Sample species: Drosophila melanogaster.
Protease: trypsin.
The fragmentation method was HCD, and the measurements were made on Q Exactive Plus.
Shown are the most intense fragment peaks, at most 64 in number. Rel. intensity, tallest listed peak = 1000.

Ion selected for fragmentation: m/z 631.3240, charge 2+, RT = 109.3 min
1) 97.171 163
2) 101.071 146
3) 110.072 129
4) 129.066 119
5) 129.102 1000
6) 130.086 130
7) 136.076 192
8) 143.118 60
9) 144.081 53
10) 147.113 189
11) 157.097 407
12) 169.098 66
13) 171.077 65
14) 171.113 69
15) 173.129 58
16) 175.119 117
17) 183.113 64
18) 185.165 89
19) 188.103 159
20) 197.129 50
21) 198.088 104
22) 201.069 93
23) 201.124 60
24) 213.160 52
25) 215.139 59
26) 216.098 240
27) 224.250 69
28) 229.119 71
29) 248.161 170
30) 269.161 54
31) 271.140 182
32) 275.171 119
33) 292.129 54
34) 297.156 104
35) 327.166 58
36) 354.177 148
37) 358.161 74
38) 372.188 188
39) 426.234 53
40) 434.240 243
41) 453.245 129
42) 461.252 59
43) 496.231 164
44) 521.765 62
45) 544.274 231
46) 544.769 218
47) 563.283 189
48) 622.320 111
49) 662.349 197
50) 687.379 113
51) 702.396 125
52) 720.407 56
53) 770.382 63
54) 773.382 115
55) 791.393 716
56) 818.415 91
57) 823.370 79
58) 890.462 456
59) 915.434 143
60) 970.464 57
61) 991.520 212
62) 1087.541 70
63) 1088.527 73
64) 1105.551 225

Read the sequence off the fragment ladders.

The precursor appears at m/z 631.3240 with charge 2+; its neutral mass is 1260.633 Da.

Start at 19.018 (water plus a proton) and follow the y series from the C-terminus:
y1 147.113: +128.095 = K
y2 248.161: +101.048 = T
y3 434.240: +186.079 = W
y4 563.283: +129.043 = E
y5 662.349: +99.066 = V
y6 791.393: +129.044 = E
y7 890.462: +99.069 = V
y9 1105.551: +215.089 = tentatively N + T, or Q + S, order unknown
Final y -> MH+: 156.09 = tentatively R, or G + V, order unknown

b ladder as read from the N-terminus, with a proton (1.007) as the base:
b? 157.097: +156.090 = tentatively R, or G + V, order unknown
b? 271.140: +114.043 = N
b? 372.188: +101.048 = T

These singly charged ions give only part of the sequence: (156.090 Da)NTVEVEWTK.

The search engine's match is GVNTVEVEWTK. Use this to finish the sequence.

GV accounts for the 156.090 gap (calc. 156.090).
The peptide's calculated mass is 1260.635 Da.

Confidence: 99%
Interpreted peaks: 129.102 is a2 | 130.086 is y1-NH3 | 147.113 is y1 | 157.097 is b2 | 173.129 is int. TV-CO | 183.113 is int. TV-H2O | 188.103 is int. NT-CO | 198.088 is int. NT-H2O | 201.124 is int. TV | 216.098 is int. NT | 229.119 is int. VE | 248.161 is y2 | 271.140 is b3 | 354.177 is b4-H2O | 358.161 is int. EVE | 372.188 is b4 | 434.240 is y3 | 453.245 is b5-H2O | 544.274 is y9-H2O++ | 544.769 is y9-NH3++ | 563.283 is y4 | 622.320 is precursor-H2O++ | 662.349 is y5 | 773.382 is y6-H2O | 791.393 is y6 | 890.462 is y7 | 1087.541 is y9-H2O | 1088.527 is y9-NH3 | 1105.551 is y9